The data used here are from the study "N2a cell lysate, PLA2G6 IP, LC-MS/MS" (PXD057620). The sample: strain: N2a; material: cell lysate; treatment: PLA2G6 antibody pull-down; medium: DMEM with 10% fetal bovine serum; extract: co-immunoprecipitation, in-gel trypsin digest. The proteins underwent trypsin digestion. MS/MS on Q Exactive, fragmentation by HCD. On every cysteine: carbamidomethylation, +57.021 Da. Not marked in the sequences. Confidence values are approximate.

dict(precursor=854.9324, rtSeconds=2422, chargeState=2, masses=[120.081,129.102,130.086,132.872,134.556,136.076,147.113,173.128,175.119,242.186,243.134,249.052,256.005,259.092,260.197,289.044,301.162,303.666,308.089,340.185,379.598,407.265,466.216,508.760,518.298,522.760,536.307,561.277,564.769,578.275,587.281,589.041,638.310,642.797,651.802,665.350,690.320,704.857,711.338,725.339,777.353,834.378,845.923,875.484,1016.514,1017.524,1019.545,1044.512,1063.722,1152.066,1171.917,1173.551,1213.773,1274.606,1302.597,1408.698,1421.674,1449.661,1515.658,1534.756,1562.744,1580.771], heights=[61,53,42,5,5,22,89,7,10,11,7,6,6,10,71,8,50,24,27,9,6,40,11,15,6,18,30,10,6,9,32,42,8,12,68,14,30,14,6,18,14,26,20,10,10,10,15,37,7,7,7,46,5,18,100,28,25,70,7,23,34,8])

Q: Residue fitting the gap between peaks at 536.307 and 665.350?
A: That is a gap of 129.043, so it matches glutamate (E) (residue mass 129.043).

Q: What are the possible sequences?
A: {"GSRPYESGPLEEFLK": "99%"}

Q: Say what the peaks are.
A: 1302.597 [b12], 147.113 [y1], 260.197 [y2], 1449.661 [b13], 651.802 [b12++], 120.081 [imm F], 129.102 [y1-H2O], 301.162 [b3], 1173.551 [b11], 130.086 [y1-NH3], 407.265 [y3], 1044.512 [b10], 1562.744 [b14], 587.281 [b11++], 690.320 [b6], 536.307 [y4], 1408.698 [y12], 834.378 [b8], 1421.674 [a13], 1534.756 [a14], 136.076 [imm Y], 845.923 [parent-H2O++], 725.339 [b13++], 522.760 [b10++], 1274.606 [a12], 1019.545 [y9], 777.353 [b7], 665.350 [y5], 704.857 [y12++], 642.797 [b12-H2O++], 242.186 [y2-H2O], 466.216 [b9++], 561.277 [b5], 875.484 [y7], 1017.524 [a10 13C], 1016.514 [a10], 259.092 [internal-EE], 578.275 [b11-H2O++], 340.185 [internal-PLE], 243.134 [internal-LE], 518.298 [y4-H2O]

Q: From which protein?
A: 85/88 kDa calcium-independent phospholipase A2 (Pla2g6, P97819), residues 552 to 566.